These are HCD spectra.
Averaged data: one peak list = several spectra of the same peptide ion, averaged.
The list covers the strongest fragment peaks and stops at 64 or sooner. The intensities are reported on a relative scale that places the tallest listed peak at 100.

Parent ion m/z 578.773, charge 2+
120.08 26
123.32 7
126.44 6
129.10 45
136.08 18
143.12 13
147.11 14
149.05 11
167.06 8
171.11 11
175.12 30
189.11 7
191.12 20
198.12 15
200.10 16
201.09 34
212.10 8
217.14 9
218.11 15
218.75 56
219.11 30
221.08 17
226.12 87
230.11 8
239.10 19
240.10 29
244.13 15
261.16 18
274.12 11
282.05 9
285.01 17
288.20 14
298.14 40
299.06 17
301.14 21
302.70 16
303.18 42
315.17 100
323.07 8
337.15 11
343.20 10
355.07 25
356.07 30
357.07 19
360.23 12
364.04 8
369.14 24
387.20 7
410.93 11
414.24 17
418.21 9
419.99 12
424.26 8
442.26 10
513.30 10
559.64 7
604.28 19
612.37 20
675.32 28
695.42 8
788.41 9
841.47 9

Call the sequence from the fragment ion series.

Given a precursor m/z of 578.773 and a charge of 2+, the neutral mass equals 1155.531 Da.

y ions read from the C-terminal end; the starting point is water plus a proton (19.018):
y1 175.12: +156.10 = R
y2 303.18: +128.06 = Q
y3 418.21: +115.03 = D
y4 604.28: +186.07 = W
y5 675.32: +71.04 = A
y6 788.41: +113.09 = L/I
Gap from the last y ion to MH+: 368.13 = a gap, not read here

b ladder, read from the N-terminal end, beginning with a proton (1.007):
b? 240.10: +239.09 = a gap, not read here
b? 369.14: +129.04 = E

Reading, N- to C-terminus: (239.09 Da)ELAWDQR (unresolved stretches are given as masses). L is written for L/I.

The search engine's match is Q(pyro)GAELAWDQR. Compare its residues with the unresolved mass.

- Q(pyro)GA: calculated 239.091, observed 239.09
The peptide's calculated mass is 1155.531 Da.

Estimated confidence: near certain, 99%
Marked peaks: y2+ at 303.18; y1+ at 175.12; b3+ at 240.10; y5+ at 675.32; b4+ at 369.14; y4+ at 604.28; y3+ at 418.21; y6+ at 788.41; a3+ at 212.10